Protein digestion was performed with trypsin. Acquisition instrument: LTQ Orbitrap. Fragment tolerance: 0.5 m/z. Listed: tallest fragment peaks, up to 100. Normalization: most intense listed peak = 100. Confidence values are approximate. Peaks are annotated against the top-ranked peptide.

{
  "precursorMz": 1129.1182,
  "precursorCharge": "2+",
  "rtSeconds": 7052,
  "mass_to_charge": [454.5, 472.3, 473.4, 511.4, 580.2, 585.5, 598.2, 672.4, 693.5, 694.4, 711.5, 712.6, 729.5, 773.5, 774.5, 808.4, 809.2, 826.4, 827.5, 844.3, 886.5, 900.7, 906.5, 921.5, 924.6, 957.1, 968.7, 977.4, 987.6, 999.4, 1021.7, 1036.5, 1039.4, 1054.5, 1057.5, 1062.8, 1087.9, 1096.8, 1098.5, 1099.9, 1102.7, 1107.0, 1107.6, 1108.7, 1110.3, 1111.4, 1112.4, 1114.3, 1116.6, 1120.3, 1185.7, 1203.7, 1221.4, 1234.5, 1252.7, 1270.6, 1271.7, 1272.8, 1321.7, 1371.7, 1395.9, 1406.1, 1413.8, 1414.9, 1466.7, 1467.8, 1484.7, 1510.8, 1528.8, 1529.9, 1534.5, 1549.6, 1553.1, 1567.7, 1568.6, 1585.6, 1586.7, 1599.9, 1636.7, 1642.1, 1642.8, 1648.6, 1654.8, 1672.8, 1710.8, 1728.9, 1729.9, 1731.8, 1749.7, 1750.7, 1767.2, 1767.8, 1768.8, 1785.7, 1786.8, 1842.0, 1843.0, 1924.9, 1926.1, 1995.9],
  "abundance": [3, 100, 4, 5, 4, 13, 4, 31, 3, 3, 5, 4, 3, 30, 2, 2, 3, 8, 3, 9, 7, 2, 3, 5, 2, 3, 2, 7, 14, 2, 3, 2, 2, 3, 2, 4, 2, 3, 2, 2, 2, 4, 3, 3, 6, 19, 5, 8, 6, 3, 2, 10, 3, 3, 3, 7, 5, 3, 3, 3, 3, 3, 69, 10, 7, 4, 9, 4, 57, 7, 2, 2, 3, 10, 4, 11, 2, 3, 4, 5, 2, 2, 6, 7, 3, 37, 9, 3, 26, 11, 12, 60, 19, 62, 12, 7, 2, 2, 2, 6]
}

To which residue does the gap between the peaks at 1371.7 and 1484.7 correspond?
That is a gap of 113.0, so it matches leucine or isoleucine (L/I) (residue mass 113.1).

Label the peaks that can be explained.
* 472.3 = y4
* 585.5 = y5 +I
* 672.4 = y6 +S
* 773.5 = y7 +T
* 886.5 = y8 +L
* 987.6 = y9 +T
* 1116.6 = y10 +E
* 1203.7 = y11 +S
* 1413.8 = y13 +PL
* 1528.8 = y14 +D
* 1728.9 = y16 +SL
* 1842.0 = y17 +I
* 921.5 = y17(2+)
* 1021.7 = y19(2+) +SI
* 729.5 = b7
* 844.3 = b8 +D
* 1054.5 = b10 +PL
* 1270.6 = b12 +SE
* 1371.7 = b13 +T
* 1484.7 = b14 +L
* 1585.6 = b15 +T
* 1672.8 = b16 +S
* 1098.5 = y10-H2O
* 1185.7 = y11-H2O
* 1510.8 = y14-H2O
* 511.4 = b5-H2O
* 711.5 = b7-H2O
* 826.4 = b8-H2O
* 1036.5 = b10-H2O
* 1252.7 = b12-H2O
* 1466.7 = b14-H2O
* 1654.8 = b16-H2O
* 1767.8 = b17-H2O
* 473.4 = y4 iso1
* 774.5 = y7 iso1
* 1271.7 = b12 iso1
* 1414.9 = y13 iso1
* 1529.9 = y14 iso1
* 1586.7 = b15 iso1
* 1729.9 = y16 iso1
* 1768.8 = b17-H2O iso1
* 1843.0 = y17 iso1

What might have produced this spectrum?
TNSIISLDPLSETLTSIPISR (0.99)

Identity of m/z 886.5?
The peak at m/z 886.5 is the ion y8, which here means the last 8 residues (LTSIPISR), charge 1+.

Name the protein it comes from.
tRNA wybutosine-synthesizing protein 4 (PPM2, Q08282), residues 625 to 645.